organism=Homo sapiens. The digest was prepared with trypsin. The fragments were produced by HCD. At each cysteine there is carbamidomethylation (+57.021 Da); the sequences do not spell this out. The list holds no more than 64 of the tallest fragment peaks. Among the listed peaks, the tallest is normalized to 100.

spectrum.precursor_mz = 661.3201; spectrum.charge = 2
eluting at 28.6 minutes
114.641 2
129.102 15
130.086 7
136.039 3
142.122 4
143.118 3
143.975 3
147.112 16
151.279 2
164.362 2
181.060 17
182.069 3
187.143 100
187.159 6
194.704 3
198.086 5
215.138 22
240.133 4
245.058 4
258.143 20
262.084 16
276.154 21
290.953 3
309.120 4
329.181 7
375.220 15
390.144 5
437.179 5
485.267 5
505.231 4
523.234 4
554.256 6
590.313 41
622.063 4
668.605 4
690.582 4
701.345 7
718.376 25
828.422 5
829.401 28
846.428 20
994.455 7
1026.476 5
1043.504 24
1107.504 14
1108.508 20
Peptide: TINM[Oxidation]QQSQVEK, probability 99%
Modifications: oxidation on M4; Formula: C53H92N16O21S; Calculated mass: 1320.6344 Da; Precursor error: -6.6 ppm; Intensity explained: 77%; Cleavages seen: 8 of 10; Organism: Homo sapiens; Measured neutral mass: 1320.626 Da; Order not fixed by the main ion series: T1-I2, S7-Q8
Interpreted peaks:
m/z 129.102: y1-H2O
m/z 130.086: y1-NH3
m/z 147.112: y1
m/z 187.143: a2
m/z 215.138: b2
m/z 258.143: y2-H2O
m/z 262.084: internal-NM[Oxidation]
m/z 276.154: y2
m/z 329.181: b3
m/z 375.220: y3
m/z 390.144: internal-NM[Oxidation]Q
m/z 485.267: y4-H2O
m/z 554.256: y9++
m/z 590.313: y5
m/z 701.345: y6-NH3
m/z 718.376: y6
m/z 828.422: y7-H2O
m/z 829.401: y7-NH3
m/z 846.428: y7
m/z 1043.504: y9-CH4SO
m/z 1107.504: y9